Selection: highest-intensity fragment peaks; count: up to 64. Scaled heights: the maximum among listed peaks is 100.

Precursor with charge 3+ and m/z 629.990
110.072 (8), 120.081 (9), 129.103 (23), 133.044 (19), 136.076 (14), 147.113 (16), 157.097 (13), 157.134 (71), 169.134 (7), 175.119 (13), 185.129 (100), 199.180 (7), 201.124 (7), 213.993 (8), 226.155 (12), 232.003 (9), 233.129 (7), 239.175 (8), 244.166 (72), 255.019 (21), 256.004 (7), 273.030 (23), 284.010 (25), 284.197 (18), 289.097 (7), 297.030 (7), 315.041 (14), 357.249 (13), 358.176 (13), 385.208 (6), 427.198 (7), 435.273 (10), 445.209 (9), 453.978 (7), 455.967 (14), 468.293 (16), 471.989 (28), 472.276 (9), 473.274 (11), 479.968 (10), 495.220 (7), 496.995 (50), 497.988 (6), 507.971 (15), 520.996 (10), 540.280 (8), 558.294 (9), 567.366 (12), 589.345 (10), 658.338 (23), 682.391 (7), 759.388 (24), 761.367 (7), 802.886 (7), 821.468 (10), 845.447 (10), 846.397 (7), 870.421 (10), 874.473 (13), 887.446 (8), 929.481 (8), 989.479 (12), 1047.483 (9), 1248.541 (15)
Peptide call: AIVPPYSLC[+57.0215]QTGEDLPK - confident, 99%
Modified residues: carbamidomethylation on C9 | Elemental formula: C84H134N20O27S | Theoretical neutral mass: 1886.9448 Da | Share of listed intensity explained: 48% | Backbone bonds with an ion: 10 of 16 | Residues whose order the peaks leave open: A1-I2, P4-L8, G12-E13
Fragment matches:
110.072 8 ?
120.081 9 ?
129.103 23 y1-H2O
133.044 19 immonium C(cam)
136.076 14 immonium Y
147.113 16 y1
157.097 13 ?
157.134 71 a2
169.134 7 ?
175.119 13 ?
185.129 100 b2
199.180 7 ?
201.124 7 ?
213.993 8 ?
226.155 12 y2-H2O
232.003 9 ?
233.129 7 ?
239.175 8 ?
244.166 72 y2
255.019 21 ?
256.004 7 ?
273.030 23 ?
284.010 25 ?
284.197 18 b3
289.097 7 ?
297.030 7 ?
315.041 14 ?
357.249 13 y3
358.176 13 PPY internal
385.208 6 ?
427.198 7 ?
435.273 10 ?
445.209 9 PPYS internal
453.978 7 ?
455.967 14 ?
468.293 16 ?
471.989 28 ?
472.276 9 y4
473.274 11 ?
479.968 10 ?
495.220 7 ?
496.995 50 ?
497.988 6 ?
507.971 15 ?
520.996 10 ?
540.280 8 ?
558.294 9 PPYSL internal
567.366 12 ?
589.345 10 ?
658.338 23 y6
682.391 7 ?
759.388 24 y7
761.367 7 ?
802.886 7 y14^2+
821.468 10 ?
845.447 10 ?
846.397 7 ?
870.421 10 y8-NH3
874.473 13 ?
887.446 8 y8
929.481 8 ?
989.479 12 ?
1047.483 9 y9
1248.541 15 ?

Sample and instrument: Taxonomy: Homo sapiens. Recorded for this sample: strain: HEK293T; material: cells; method: Q Exactive, data-dependent MS/MS. enzyme=trypsin. How were the ions fragmented? By HCD.